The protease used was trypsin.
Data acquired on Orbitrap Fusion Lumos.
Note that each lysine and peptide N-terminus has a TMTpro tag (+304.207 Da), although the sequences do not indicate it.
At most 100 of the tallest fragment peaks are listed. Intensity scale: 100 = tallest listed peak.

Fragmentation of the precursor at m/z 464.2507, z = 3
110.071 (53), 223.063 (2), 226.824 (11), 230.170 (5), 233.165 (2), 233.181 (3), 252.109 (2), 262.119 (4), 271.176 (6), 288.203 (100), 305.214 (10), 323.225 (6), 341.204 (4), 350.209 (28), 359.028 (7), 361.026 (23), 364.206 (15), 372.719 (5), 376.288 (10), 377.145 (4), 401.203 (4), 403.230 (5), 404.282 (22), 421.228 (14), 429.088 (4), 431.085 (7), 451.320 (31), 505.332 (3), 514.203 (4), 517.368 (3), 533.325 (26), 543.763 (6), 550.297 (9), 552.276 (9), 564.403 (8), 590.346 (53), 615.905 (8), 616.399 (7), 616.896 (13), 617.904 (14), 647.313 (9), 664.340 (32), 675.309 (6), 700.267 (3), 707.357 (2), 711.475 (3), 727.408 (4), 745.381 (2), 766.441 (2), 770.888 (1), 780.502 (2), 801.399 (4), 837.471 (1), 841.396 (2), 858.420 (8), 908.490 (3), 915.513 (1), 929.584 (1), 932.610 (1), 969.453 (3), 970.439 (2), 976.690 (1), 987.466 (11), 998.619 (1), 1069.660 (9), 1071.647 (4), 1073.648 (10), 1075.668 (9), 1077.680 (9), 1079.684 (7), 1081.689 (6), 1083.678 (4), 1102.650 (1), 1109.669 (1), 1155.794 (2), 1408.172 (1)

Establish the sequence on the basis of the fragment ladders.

Precursor at m/z 464.2507 and 3+, hence neutral mass 1389.730 Da.

y-ion ladder, read starting at the C-terminus, from H2O plus a proton (19.018):
y2 288.203: +269.185 = a gap that could be L/I + R
y3 403.230: +115.027 = D
y4 550.297: +147.067 = F
y5 664.340: +114.043 = N
y6 801.399: +137.059 = H
y7 858.420: +57.021 = G
y8 987.466: +129.046 = E
From the last y ion to the intact peptide (MH+): 403.27 = V with the terminal +304.21

b series (read from the N-terminus; start 1.007, a proton):
b1 404.282: +403.275 = V with the terminal +304.21
b2 533.325: +129.043 = E
b3 590.346: +57.021 = G
b4 727.408: +137.062 = H

What the steps support is VEGHNFD{269.185}; they leave the rest open.

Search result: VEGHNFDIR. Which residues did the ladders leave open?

Gap 269.185 -> IR (269.185)
Peptide mass: 1389.733 Da (calculated).

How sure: 0.99
Fragment assignments: 110.071 Imm-H; 252.109 internal HN; 262.119 internal NF; 271.176 y2-NH3; 288.203 y2; 305.214 cleaved tag; 364.206 b4++; 376.288 a1; 377.145 internal NFD; 401.203 y6++; 403.230 y3; 404.282 b1; 421.228 b5++; 505.332 a2; 514.203 internal HNFD; 533.325 b2; 543.763 b7-NH3++; 550.297 y4; 552.276 b7++; 590.346 b3; 647.313 y5-NH3; 664.340 y5; 727.408 b4; 801.399 y6; 841.396 y7-NH3; 858.420 y7; 969.453 y8-H2O; 970.439 y8-NH3; 987.466 y8